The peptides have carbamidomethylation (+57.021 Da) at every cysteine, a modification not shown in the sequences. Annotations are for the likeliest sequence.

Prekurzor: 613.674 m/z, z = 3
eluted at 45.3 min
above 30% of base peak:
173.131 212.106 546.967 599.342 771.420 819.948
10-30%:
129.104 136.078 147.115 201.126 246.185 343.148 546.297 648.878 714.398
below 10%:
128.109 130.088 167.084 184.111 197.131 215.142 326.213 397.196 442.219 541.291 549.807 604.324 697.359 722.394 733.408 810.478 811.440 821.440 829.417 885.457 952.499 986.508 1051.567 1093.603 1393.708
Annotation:
  147.115 y1 +K
  246.185 y2 +V
  546.297 y5 +GNE
  829.417 y8 +PAD
  549.807 y10 2+ +IR
  599.342 y11 2+ +V
  648.878 y12 2+ +V
  714.398 y13 2+ +M
  771.420 y14 2+ +N
  819.948 y15 2+ +P
  546.967 y15 3+
  201.126 b2 +SI
  129.104 y1-H2O
  130.088 y1-NH3
  541.291 y10-NH3 2+
  811.440 y15-NH3 2+
  173.131 a2
  184.111 internal PN-CO
  212.106 internal PN
  343.148 internal PNM
  442.219 internal PNMV
Plausible peptides:
* SIPNMVVIRPADGNEVK, firm, 99%
Molecular formula: C79H135N23O25S
Source protein: Transketolase (tkt, A0A1D2K664)
Protein's organism: Brochothrix thermosphacta
Residues the ladder does not order: S1-I2, I8-R9, P10-D12, G13-E15

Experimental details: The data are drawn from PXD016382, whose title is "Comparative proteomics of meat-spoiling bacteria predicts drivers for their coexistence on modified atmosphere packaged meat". The sample: material: bacterial cells; medium: meat simulation medium; time: exponential growth phase. The proteins underwent trypsin digestion. Acquired on Q Exactive HF-X with HCD.